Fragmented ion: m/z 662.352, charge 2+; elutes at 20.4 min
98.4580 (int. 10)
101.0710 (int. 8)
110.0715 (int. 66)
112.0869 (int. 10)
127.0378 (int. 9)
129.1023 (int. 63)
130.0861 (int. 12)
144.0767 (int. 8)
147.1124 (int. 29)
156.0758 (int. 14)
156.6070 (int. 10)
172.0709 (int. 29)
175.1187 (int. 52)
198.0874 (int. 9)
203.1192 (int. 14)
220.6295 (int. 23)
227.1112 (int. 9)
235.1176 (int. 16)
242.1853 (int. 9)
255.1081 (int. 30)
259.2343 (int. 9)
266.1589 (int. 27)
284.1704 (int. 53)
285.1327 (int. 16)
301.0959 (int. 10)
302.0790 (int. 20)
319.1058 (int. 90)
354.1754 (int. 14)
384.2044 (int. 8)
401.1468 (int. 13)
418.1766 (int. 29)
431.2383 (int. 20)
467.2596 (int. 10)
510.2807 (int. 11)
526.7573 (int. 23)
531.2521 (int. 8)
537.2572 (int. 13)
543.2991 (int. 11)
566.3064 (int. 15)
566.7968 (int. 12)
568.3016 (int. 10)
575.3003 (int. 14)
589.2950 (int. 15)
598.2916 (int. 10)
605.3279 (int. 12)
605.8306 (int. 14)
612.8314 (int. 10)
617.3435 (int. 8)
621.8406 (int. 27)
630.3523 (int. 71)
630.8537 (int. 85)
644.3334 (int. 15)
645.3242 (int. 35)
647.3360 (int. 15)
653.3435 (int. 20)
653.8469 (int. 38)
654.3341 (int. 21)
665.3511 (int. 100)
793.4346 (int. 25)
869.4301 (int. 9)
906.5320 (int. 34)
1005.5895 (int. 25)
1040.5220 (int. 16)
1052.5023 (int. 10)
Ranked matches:
1. NGM(+15.99)VLKPHFHK (confidence 99%)
Chemical formula: C60H94N18O14S | Intensity explained: 71% | Cleavages seen: 10 of 10 | Source protein: Large ribosomal subunit protein eL13 (RPL13, P26373) | Position in protein: 6-16 | Protein's organism: Homo sapiens | Precursor neutral mass: 1322.689 Da
Marked peaks:
110.0715  imm H
129.1023  y1-H2O
130.0861  y1-NH3
144.0767  a2
147.1124  y1
172.0709  b2
235.1176  int. PH
242.1853  int. LK
255.1081  b3-CH4SO
266.1589  y2-H2O
284.1704  y2
285.1327  int. HF
301.0959  b3-H2O
302.0790  b3-NH3
319.1058  b3
354.1754  b4-CH4SO
401.1468  b4-NH3
418.1766  b4
431.2383  y3
467.2596  b5-CH4SO
510.2807  int. KPHF
531.2521  b5
568.3016  y4
589.2950  b10++
605.3279  y10++
605.8306  y10++ iso1
630.3523  precursor-CH4SO++
630.8537  precursor-CH4SO++ iso1
653.3435  precursor-H2O++
653.8469  precursor-NH3++
665.3511  y5
793.4346  y6
906.5320  y7
1005.5895  y8
1040.5220  b9

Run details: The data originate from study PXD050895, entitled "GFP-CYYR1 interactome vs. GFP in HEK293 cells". The sample was prepared from Homo sapiens. Sample conditions: strain: HEK293; material: cell lysate; extract: GFP-Trap affinity pull-down. The proteins had been digested by trypsin. Acquisition: HCD on Q Exactive HF-X.